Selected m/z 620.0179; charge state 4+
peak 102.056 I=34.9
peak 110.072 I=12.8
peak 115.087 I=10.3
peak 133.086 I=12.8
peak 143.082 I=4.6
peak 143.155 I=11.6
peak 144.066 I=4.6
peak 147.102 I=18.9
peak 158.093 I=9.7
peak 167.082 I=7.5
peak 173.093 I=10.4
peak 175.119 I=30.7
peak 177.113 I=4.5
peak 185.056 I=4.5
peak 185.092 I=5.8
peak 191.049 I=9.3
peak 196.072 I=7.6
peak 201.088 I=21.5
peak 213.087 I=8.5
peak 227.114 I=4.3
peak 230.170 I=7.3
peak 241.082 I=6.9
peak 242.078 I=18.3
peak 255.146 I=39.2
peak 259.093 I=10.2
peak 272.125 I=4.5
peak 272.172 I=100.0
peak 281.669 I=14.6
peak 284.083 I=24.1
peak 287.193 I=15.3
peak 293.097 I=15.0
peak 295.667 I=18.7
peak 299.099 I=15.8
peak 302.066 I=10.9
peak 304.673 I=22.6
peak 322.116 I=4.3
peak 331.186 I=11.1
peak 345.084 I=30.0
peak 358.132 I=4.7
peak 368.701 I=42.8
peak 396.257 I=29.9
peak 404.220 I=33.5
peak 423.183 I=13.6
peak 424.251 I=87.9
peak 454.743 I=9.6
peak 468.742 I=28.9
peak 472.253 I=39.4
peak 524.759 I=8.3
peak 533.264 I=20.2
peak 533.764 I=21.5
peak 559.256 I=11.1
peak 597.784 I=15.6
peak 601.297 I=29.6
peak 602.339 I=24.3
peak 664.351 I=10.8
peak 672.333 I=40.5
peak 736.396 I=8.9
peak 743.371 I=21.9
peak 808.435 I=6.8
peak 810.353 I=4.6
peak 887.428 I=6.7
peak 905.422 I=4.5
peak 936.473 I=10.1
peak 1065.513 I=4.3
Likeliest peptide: [+229.1629]-GHPSAGAEEEGGS[+79.9663]DGSAAEAEPR
Probability correct: 0.80
Also possible: [+229.1629]-GHPSAGAEEEGGSDGS[+79.9663]AAEAEPR (0.15)
Measured neutral mass: 2476.042 Da
Ions assigned under the best match: 102.056 is immonium E, 110.072 is immonium H, 115.087 is int(AA-CO), 143.082 is int(AA), 158.093 is y1-NH3, 167.082 is int(PS-H2O), 173.093 is int(AE-CO), 175.119 is y1, 185.092 is int(PS), 201.088 is int(AE), 230.170 is intact tag, 241.082 is int(EE-H2O), 255.146 is y2-NH3, 259.093 is int(EE), 272.125 is int(AAE), 272.172 is y2, 287.193 is b1, 295.667 is b4-H2O++, 304.673 is b4++, 331.186 is b5-H2O++, 368.701 is b6++, 396.257 is a2, 404.220 is b7++, 424.251 is b2, 468.742 is b8++, 472.253 is y4, 533.264 is b9++, 533.764 is b9++ iso1, 597.784 is b10++, 601.297 is y5, 672.333 is y6, 736.396 is b6, 743.371 is y7, 887.428 is y9, 936.473 is b8, 1065.513 is b9

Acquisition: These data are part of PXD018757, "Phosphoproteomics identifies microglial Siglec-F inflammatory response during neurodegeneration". The sample was obtained from Mus musculus. Phosphoproteomics of mouse models of neurodegeneration (CK-p25, 5XFAD, Tau P301S) in hippocampus and cortex, compared with wild-type or control mice. TMT-multiplexed peptides were enriched for phosphotyrosine, MAPK/CDK substrate motifs or global phosphopeptides. Recorded for this sample: method: TMT labelled, phosphopeptide enrichment, LC-MS/MS. For digestion, trypsin was used. The method of fragmentation was HCD.